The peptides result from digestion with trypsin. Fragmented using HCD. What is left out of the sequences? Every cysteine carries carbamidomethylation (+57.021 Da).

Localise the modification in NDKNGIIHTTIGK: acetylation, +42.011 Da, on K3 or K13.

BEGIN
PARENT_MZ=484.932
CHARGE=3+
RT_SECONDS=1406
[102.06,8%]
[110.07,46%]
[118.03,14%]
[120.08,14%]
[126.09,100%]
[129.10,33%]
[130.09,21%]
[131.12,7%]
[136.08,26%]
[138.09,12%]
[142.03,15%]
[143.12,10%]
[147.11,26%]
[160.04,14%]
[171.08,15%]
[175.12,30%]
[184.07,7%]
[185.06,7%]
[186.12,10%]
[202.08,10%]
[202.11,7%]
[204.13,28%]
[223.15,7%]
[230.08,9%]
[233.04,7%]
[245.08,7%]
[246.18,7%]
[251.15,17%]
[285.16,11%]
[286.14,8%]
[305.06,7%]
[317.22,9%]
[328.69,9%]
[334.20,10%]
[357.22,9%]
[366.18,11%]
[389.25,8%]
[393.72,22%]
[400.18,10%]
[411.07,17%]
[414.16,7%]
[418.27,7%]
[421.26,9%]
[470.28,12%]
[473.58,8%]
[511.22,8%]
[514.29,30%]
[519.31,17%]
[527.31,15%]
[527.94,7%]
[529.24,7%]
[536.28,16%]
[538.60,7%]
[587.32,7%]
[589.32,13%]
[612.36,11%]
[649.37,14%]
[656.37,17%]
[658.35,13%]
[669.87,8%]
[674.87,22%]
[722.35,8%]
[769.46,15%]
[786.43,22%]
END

With the modification on K3 there is a fit to y1+ at 147.11, y2+ at 204.13 and y5+ at 519.31; with it on K13 there is not. K3 is the modified position, so the peptide reads NDK(ac)NGIIHTTIGK.

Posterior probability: 0.90
Peak assignments:
  126.09 imm. K(ac)-NH3
  110.07 imm. H
  129.10 y1-H2O+
  204.13 y2+
  147.11 y1+
  130.09 y1-NH3+
  519.31 y5+
  656.37 y6+
  769.46 y7+
  527.31 y10++
  470.28 y9++
  285.16 int(NGI)
  612.36 y11++
  186.12 y2-H2O+
  143.12 imm. K(ac)
  400.18 b3+
  202.08 a2+
  317.22 y3+
  328.69 y6++
  421.26 int(GIIH)
  230.08 b2+
  669.87 y12++
  418.27 y4+